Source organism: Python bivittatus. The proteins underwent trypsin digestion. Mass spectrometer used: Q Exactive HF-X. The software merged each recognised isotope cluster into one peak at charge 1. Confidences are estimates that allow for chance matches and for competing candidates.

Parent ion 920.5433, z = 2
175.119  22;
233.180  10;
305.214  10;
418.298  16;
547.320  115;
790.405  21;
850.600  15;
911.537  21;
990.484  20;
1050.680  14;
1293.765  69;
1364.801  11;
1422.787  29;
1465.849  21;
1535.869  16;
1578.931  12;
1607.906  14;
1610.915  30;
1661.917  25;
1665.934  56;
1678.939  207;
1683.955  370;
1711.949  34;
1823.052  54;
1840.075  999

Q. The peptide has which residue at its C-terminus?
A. Arginine (R)

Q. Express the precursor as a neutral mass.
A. That works out to 1839.072 Da: (m/z − 1.00728) × 2.

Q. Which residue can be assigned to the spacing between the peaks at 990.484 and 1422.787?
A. The two peaks differ by 432.303; this matches lysine (K) with a TMTpro tag, residue mass 432.302.

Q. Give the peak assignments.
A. y1 at 175.119, intact tag at 305.214, b1 at 418.298, y5 at 547.320, y7 at 790.405, b2 at 850.600, precursor-H2O++ at 911.537, y9 at 990.484, b4 at 1050.680, b6 at 1293.765, b7 at 1364.801, y10 at 1422.787, b8 at 1465.849, b9 at 1578.931, precursor at 1840.075

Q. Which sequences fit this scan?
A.
* [TMTpro]-LK[TMTpro]AEQDATLSR 99%

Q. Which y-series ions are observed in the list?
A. y1, y5, y7, y9 and y10.

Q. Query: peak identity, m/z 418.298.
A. The signal at m/z 418.298 corresponds to b1, namely the first residue (L), charge 1+.